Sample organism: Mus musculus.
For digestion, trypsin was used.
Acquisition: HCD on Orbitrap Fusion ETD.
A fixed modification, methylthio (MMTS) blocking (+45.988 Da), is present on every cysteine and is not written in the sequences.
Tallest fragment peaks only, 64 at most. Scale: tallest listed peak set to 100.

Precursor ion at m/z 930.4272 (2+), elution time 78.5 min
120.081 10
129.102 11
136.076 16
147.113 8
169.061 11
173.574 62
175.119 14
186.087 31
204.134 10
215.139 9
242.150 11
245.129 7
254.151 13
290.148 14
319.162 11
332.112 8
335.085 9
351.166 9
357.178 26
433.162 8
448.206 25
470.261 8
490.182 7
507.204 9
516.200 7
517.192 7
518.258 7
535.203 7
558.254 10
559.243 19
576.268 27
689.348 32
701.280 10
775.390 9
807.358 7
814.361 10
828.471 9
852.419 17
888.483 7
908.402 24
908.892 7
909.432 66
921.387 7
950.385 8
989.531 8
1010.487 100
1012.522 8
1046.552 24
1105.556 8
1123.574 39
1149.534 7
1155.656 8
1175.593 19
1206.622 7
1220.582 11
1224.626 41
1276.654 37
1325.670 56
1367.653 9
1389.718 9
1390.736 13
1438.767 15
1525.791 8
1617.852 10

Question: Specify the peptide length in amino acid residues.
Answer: It contains 17 residues.

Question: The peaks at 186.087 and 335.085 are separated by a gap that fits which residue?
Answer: That is a gap of 148.998, so it matches cysteine (C) with methylthio (MMTS) blocking (residue mass 148.997).

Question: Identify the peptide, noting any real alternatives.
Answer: GQCSLTTITGYLQEDGK
Posterior probability: 99%

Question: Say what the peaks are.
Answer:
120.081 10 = ?
129.102 11 = y1-H2O
136.076 16 = imm. Y
147.113 8 = y1
169.061 11 = b2-NH3
173.574 62 = ?
175.119 14 = ?
186.087 31 = b2
204.134 10 = y2
215.139 9 = int(LT)
242.150 11 = int(LQ)
245.129 7 = ?
254.151 13 = ?
290.148 14 = ?
319.162 11 = y3
332.112 8 = ?
335.085 9 = b3
351.166 9 = ?
357.178 26 = ?
433.162 8 = ?
448.206 25 = y4
470.261 8 = ?
490.182 7 = ?
507.204 9 = ?
516.200 7 = ?
517.192 7 = b5-H2O
518.258 7 = ?
535.203 7 = b5
558.254 10 = y5-H2O
559.243 19 = y5-NH3
576.268 27 = y5
689.348 32 = y6
701.280 10 = ?
775.390 9 = ?
807.358 7 = ?
814.361 10 = ?
828.471 9 = ?
852.419 17 = y7
888.483 7 = ?
908.402 24 = ?
908.892 7 = ?
909.432 66 = y8
921.387 7 = ?
950.385 8 = ?
989.531 8 = ?
1010.487 100 = y9
1012.522 8 = ?
1046.552 24 = ?
1105.556 8 = y10-H2O
1123.574 39 = y10
1149.534 7 = ?
1155.656 8 = ?
1175.593 19 = ?
1206.622 7 = y11-H2O
1220.582 11 = ?
1224.626 41 = y11
1276.654 37 = ?
1325.670 56 = y12
1367.653 9 = ?
1389.718 9 = ?
1390.736 13 = ?
1438.767 15 = y13
1525.791 8 = y14
1617.852 10 = ?

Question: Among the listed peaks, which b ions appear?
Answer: b2, b3 and b5.

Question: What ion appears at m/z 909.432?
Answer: What appears at m/z 909.432 is y8, namely the last 8 residues (GYLQEDGK), charge 1+.

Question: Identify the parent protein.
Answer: Odorant-binding protein 1a (Obp1a, Q9D3H2), residues 67 to 83; number of other genes with the same peptide: 1.

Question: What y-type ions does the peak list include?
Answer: y1, y2, y3, y4, y5, y6, y7, y8, y9, y10, y11, y12, y13 and y14.